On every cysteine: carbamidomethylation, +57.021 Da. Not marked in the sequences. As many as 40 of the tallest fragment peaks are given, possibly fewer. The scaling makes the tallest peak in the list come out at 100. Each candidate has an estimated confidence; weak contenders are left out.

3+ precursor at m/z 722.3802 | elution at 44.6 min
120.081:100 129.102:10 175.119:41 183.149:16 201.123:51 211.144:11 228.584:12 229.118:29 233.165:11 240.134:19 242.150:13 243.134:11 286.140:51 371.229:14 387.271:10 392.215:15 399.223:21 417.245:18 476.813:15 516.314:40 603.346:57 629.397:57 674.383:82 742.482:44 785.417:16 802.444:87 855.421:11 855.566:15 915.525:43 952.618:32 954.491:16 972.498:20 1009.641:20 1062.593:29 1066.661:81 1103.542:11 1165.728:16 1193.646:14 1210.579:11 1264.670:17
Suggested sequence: ASVSSLQEVAMFLQASVLER
Certainty: 99%
Chemical formula: C94H157N25O31S; Theoretical neutral mass: 2164.1198 Da; Mass error: -0.5 ppm; Protein match: Centrosome-associated protein CEP250 (CEP250, Q9BV73); Position in protein: 2185-2204
Assigned peaks:
120.081  imm F
175.119  y1
201.123  SL internal
229.118  EV internal
240.134  b3-18
242.150  LQ internal
243.134  LE internal
371.229  ASVL internal
417.245  y3
516.314  y4
603.346  y5
674.383  y6
785.417  y7-17
802.444  y7
915.525  y8
954.491  y17^2
972.498  b10
1062.593  y9
1103.542  b11
1264.670  y11

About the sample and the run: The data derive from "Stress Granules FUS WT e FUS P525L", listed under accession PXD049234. Sample species: Homo sapiens. The study characterises the protein content of stress granules in a neural human cell model carrying wild-type FUS or the ALS-linked FUS P525L mutant. Stress granules induced by arsenite were immunoprecipitated through GFP-tagged G3BP1, with beads-only controls, in triplicate. Conditions of this sample: material: stress granule immunoprecipitate; genotype: FUS P525L; treatment: anti-GFP pull-down (GFP-G3BP1); stress: sodium arsenite 0.5 mM. Enzyme: trypsin. Acquisition: HCD on Orbitrap Exploris 480.